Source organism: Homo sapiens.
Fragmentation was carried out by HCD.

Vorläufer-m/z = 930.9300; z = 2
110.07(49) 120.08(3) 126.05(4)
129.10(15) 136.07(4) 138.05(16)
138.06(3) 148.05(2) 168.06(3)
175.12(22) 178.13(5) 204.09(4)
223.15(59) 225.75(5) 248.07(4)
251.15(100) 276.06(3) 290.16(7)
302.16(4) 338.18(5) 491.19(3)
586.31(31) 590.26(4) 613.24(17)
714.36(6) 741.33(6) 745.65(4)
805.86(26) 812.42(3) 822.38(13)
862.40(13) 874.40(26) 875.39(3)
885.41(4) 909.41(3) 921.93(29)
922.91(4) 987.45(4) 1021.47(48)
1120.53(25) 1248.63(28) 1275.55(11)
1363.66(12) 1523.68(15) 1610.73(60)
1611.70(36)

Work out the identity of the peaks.
110.07: immonium H
120.08: immonium F
175.12: y1+
223.15: a2+
248.07: int(SC[+57.0215])
251.15: b2+
276.06: int(C[+57.0215]D)
338.18: b3+
491.19: int(SC[+57.0215]DK)
586.31: y4+
613.24: b5+
714.36: y5+
741.33: b6+
805.86: y12++
822.38: b7-H2O+
862.40: y13++
874.40: y6+
921.93: p-H2O++
987.45: b8+
1021.47: y7+
1120.53: y8+
1248.63: y9+
1275.55: b10+
1363.66: y10+
1523.68: y11+
1610.73: y12+

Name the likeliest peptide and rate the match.
HLSC[+57.0215]DKVFC[+57.0215]QPWQR
Match probability: 90%
Also possible: -

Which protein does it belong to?
Complement factor I (CFI, P05156), residues 40 to 53.

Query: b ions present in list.
b2, b3, b5, b6, b8 and b10.